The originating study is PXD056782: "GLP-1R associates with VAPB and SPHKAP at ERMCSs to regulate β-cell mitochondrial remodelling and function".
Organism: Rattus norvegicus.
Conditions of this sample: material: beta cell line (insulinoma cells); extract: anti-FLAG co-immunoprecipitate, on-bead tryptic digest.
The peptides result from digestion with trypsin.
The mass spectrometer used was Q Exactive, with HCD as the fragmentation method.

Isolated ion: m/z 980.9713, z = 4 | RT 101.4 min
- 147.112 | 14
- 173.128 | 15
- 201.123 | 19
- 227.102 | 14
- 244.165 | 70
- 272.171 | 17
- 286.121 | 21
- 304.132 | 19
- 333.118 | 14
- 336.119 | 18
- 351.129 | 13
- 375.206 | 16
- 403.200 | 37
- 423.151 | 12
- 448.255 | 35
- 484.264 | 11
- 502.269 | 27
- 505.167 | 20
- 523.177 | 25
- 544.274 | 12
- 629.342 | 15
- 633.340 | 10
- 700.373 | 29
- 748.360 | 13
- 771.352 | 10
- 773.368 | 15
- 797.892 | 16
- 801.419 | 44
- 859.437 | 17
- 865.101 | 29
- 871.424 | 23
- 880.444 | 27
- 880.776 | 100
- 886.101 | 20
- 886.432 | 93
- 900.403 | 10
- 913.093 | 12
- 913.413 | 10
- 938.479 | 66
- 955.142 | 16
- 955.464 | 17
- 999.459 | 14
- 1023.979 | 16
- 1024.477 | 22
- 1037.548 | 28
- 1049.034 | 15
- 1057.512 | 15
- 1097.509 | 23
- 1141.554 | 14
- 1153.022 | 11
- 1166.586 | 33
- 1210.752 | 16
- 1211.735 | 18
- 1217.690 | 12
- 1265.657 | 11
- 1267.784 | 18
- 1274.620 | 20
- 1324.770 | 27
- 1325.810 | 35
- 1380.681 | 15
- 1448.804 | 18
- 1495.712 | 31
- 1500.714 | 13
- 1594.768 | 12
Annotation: y2 +PR at 272.171, y5 +QTQ at 629.342, y6 +A at 700.373, y7 +T at 801.419, y8 +H at 938.479, y9 +V at 1037.548, y10 +E at 1166.586, y11 +V at 1265.657, y11^2 at 633.340, y12 +D at 1380.681, y13 +D at 1495.712, y13^2 at 748.360, y14 +V at 1594.768, y14^2 at 797.892, y15^2 +F at 871.424, y17^2 +SW[+31.9898] at 1023.979, y18^2 +F at 1097.509, b2 +VT at 201.123, b3 +C at 304.132, b4 +V at 403.200, b5 +V at 502.269, b12 at 1274.620, b14 +PE at 1500.714, y19-NH3^2 at 1153.022, b3-H2O at 286.121, a2 at 173.128, a4 at 375.206, int. PE at 227.102, y17^2 13C at 1024.477
ID: VTCVVVDISKDDPEVQFSW[+31.9898]FVDDVEVHTAQTQPR
Match confidence: high
Modifications: dioxidation on W19
Calculated mass: 3919.8574 Da
Matched intensity: 44%
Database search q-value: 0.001
Observed mass: 3919.856 Da
Stretches of unproven order: V1-T2, V6-D12, P13-E14, V15-Q16, S18-W19, Q30-Q32, P33-R34